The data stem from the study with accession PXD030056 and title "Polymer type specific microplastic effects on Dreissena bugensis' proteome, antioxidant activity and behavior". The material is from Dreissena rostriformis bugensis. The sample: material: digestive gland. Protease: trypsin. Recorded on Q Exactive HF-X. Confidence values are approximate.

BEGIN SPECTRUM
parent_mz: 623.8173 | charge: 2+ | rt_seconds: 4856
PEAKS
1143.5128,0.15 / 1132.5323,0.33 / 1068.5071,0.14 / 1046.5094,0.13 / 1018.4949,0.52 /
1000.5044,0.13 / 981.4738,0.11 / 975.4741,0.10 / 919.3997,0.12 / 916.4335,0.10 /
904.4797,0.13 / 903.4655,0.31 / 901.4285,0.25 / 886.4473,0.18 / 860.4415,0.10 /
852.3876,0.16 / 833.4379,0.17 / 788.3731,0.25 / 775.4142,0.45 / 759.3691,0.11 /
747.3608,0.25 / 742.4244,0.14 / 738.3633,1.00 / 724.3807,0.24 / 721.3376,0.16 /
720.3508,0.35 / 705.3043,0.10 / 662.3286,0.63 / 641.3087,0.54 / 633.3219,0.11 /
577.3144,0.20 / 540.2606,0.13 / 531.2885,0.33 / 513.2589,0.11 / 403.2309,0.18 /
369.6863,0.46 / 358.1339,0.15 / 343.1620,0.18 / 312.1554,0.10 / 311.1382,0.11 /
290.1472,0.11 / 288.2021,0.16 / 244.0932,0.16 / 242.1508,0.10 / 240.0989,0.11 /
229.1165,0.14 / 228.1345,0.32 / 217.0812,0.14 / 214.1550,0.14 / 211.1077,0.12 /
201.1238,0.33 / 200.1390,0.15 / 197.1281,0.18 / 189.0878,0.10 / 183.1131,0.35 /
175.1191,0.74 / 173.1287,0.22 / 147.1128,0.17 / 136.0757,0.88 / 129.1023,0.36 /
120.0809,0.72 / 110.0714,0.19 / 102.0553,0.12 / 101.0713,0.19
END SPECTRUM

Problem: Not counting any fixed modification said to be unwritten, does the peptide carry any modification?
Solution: The answer is no.

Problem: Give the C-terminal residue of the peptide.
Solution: The residue is arginine (R).

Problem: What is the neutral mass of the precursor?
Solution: Applying (m/z − 1.00728) × 2 yields 1245.620 Da.

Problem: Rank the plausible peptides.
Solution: LSADISELENR, probability 95%

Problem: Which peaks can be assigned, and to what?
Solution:
ion	m/z
y1	175.1191
b2-H2O	183.1131
b2	201.1238
y4	531.2885
y6	747.3608
a2	173.1287
y9	1046.5094
E immonium	102.0553
y7	860.4415
y8	975.4741
Probable co-eluting peptide: INDQLMQLDR (2+), giving b2 228.1345, y2 290.1472, b3 343.1620, y3 403.2309, y5 662.3286, y6 775.4142, y7 903.4655, y8 1018.4949